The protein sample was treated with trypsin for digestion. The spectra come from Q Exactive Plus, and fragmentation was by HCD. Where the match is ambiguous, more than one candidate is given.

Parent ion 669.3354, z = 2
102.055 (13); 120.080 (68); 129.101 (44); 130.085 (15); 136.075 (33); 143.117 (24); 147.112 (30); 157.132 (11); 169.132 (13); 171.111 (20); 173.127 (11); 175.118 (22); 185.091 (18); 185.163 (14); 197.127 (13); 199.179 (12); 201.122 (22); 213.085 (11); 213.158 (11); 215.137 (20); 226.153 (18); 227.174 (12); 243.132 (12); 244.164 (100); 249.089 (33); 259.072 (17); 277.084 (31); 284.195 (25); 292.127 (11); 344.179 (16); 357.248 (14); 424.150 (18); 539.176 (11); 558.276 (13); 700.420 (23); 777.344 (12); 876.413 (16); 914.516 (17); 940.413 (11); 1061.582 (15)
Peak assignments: y1 +K = 147.11 | y2 +P = 244.16 | y3 +I = 357.25 | y6 +TIE = 700.42 | y8 +DV = 914.52 | y9 +F = 1061.58 | b2 +M[+15.9949]E = 277.08 | b3 +F = 424.15 | b4 +D = 539.18 | y1-H2O = 129.10 | y1-NH3 = 130.09 | y2-H2O = 226.15 | b2-CH4SO = 213.09 | b2-H2O = 259.07 | a2 = 249.09 | int VT-CO = 173.13 | int TI-H2O = 197.13 | int VT = 201.12 | int TI = 215.14 | int IE = 243.13 | int TIE = 344.18 | Imm-E = 102.06 | Imm-F = 120.08
Putative peptide: M[+15.9949]EFDVTIEIPK (prob. 0.99)
Molecular formula: C60H96N12O20S
Monoisotopic mass: 1336.6585 Da
Precursor error: -1.6 ppm
Bonds covered: 7 of 10
Observed mass: 1336.656 Da
Stretches of unproven order: M1-E2, T6-E8